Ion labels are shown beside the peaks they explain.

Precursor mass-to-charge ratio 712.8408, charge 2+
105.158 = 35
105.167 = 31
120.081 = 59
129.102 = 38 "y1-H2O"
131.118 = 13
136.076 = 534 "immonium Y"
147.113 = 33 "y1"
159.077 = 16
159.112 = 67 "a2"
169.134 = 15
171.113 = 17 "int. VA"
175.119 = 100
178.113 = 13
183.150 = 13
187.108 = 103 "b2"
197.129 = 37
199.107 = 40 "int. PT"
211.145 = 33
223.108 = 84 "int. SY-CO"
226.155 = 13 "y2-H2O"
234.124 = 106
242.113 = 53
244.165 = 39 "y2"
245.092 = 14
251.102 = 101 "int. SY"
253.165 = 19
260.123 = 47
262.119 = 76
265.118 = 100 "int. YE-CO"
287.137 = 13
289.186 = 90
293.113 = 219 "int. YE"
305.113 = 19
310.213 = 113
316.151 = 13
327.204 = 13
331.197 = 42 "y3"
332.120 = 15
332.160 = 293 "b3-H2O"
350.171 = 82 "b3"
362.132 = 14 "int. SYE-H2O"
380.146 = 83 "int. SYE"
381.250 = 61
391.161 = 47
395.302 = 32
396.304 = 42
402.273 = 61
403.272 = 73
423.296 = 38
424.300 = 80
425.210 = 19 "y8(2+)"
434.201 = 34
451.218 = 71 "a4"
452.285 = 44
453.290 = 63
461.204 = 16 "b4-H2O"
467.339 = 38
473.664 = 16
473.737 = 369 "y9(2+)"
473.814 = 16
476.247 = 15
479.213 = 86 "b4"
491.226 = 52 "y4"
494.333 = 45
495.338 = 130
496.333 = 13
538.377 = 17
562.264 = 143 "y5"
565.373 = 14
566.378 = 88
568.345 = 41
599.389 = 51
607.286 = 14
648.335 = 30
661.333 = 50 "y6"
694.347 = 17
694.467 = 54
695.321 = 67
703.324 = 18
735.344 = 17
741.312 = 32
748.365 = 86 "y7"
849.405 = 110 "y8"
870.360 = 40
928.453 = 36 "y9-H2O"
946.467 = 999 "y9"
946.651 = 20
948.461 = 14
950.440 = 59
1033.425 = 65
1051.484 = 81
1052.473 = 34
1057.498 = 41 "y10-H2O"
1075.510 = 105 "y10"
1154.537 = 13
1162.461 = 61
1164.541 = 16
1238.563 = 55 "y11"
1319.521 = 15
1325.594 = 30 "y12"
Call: VSYEPTSVAC[Carbamidomethyl]SPK 0.99
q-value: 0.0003
From protein: Actin-interacting protein 1 (PSYICH_LOCUS10029, A0A9P0GHV1)
Residues: 439-451
Taxon: Psylliodes chrysocephalus

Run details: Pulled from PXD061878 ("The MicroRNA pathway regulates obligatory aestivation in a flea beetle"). The specimen is from Psylliodes chrysocephalus. The sample: material: whole body, adult females (pool of 4). Digested with trypsin. Measured on Q Exactive (HCD).